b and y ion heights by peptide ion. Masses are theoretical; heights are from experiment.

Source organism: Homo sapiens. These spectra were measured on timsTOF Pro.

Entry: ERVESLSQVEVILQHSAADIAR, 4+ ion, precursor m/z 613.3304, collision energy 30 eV
514.26(1000) "b4"
541.29(993) "y10^2"
840.43(971) "y8"
825.45(906) "y15^2"
545.30(783) "y5"
714.38(739) "b6"
711.89(725) "y13^2"
1028.54(652) "b9"
1157.58(616) "b10"
703.37(602) "y7"
761.42(594) "y14^2"
968.49(486) "y9"
801.41(442) "b7"
601.29(406) "b5"
1081.57(391) "y10"

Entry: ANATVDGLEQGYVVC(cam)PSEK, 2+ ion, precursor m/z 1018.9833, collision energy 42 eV
620.27(1000) "y5"
572.27(771) "b6"
363.19(659) "y3"
1056.50(447) "b11"
1295.59(430) "y11"
1166.55(346) "y10"
460.24(341) "y4"
1038.49(307) "y9"
742.37(274) "b8"
719.34(240) "y6"
871.42(218) "b9"

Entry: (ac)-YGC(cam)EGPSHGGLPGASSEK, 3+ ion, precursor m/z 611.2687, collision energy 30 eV
705.34(1000) "y15^2"
785.35(711) "y16^2"
735.31(705) "b15^2"
640.82(699) "y14^2"
450.22(688) "y4"
675.33(543) "y7"
612.30(497) "y13^2"
788.41(376) "y8"
578.28(364) "y6"
845.44(318) "y9"
902.46(127) "y10"

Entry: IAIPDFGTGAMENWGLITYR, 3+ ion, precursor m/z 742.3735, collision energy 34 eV
815.43(1000) "b8"
657.36(942) "b6"
722.42(922) "y6"
964.45(677) "y17^2"
943.49(587) "b10"
552.31(503) "y4"
439.23(478) "y3"
872.45(478) "b9"
665.40(452) "y5"
1151.58(335) "y9"
1022.54(323) "y8"
1353.66(252) "y11"
338.18(187) "y2"
908.50(58) "y7"

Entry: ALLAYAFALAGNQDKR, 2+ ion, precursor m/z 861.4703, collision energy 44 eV
369.25(1000) "b4"
603.35(367) "b6"
972.52(304) "y9"
303.21(287) "y2"
717.36(283) "y6"
1353.69(252) "y12"
1119.59(234) "y10"
821.46(224) "b8"
901.48(213) "y8"
1190.63(206) "y11"
788.40(182) "y7"
532.31(87) "b5"

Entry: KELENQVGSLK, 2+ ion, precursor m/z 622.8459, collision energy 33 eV
985.49(1000) "b9"
745.42(595) "y7"
987.55(581) "y9"
874.46(574) "y8"
898.46(480) "b8"
1116.59(473) "y10"
347.23(304) "y3"
1098.58(291) "b10"
742.37(257) "b6"
404.25(189) "y4"
631.38(162) "y6"

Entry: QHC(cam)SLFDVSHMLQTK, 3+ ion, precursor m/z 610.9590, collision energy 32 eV
422.72(1000) "y7^2"
472.26(855) "y8^2"
783.38(717) "y13^2"
489.30(678) "y4"
603.30(678) "y10^2"
379.20(583) "y6^2"
757.40(522) "y6"
626.27(511) "b5"
943.50(478) "y8"
620.34(472) "y5"
987.44(444) "b8"
728.33(439) "b12^2"
703.36(433) "y12^2"
387.17(428) "b6^2"
844.43(372) "y7"
1058.53(267) "y9"
1205.60(256) "y10"
888.37(189) "b7"

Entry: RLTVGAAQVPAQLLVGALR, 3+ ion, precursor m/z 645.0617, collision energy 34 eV
1037.65(1000) "y10"
448.77(797) "b9^2"
416.26(671) "y4"
896.53(667) "b9"
869.56(618) "y8"
470.31(463) "b4"
741.50(447) "y7"
335.21(435) "b7^2"
628.41(435) "y6"
940.59(406) "y9"
669.40(374) "b7"
797.46(362) "b8"
371.24(333) "b3"
598.37(281) "b6"
515.33(276) "y5"
1136.71(276) "y11"
399.24(191) "b8^2"
1192.68(187) "b12"
527.33(77) "b5"
519.33(37) "y10^2"

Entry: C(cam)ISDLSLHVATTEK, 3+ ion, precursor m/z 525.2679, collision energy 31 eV
549.81(1000) "y10^2"
393.21(629) "y7^2"
449.75(625) "y8^2"
493.27(550) "y9^2"
476.18(540) "b4"
650.84(487) "y12^2"
607.32(466) "y11^2"
898.50(386) "y8"
785.42(365) "y7"
648.36(312) "y6"
549.29(270) "y5"
478.25(254) "y4"
985.53(127) "y9"

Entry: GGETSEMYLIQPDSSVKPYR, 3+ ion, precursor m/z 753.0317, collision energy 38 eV
1048.54(1000) "y9"
783.42(593) "y13^2"
701.89(502) "y12^2"
956.98(500) "y16^2"
588.80(431) "y10^2"
435.24(313) "y3"
951.49(299) "y8"
692.26(282) "b7"
1007.50(261) "y17^2"
1176.60(256) "y10"
1289.68(208) "y11"
1565.83(206) "y13"
848.94(196) "y14^2"
749.43(194) "y6"
836.46(194) "y7"
913.46(189) "y15^2"
645.35(179) "y11^2"
1402.77(167) "y12"
524.77(160) "y9^2"
561.22(153) "b6"
1209.55(153) "b11"
563.33(151) "y4"
432.17(148) "b5"
662.40(136) "y5"
968.40(129) "b9"
855.32(117) "b8"
1081.49(110) "b10"

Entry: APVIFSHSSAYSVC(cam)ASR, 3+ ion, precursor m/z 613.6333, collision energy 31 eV
729.83(1000) "y13^2"
493.22(995) "y4"
786.37(763) "y14^2"
612.77(753) "y11^2"
463.74(734) "b9^2"
1247.61(673) "b12"
884.43(664) "y16^2"
679.32(550) "y6"
592.29(536) "y5"
268.17(517) "b3"
1087.48(493) "y10"
340.16(479) "y6^2"
656.29(479) "y12^2"
997.51(479) "b10"
913.42(441) "y8"
926.47(427) "b9"
1346.67(384) "b13"
615.35(375) "b6"
1224.54(355) "y11"
835.90(318) "y15^2"
1160.57(318) "b11"
839.44(275) "b8"
333.19(261) "y3"
842.38(246) "y7"
1000.45(242) "y9"
752.41(47) "b7"
1311.57(47) "y12"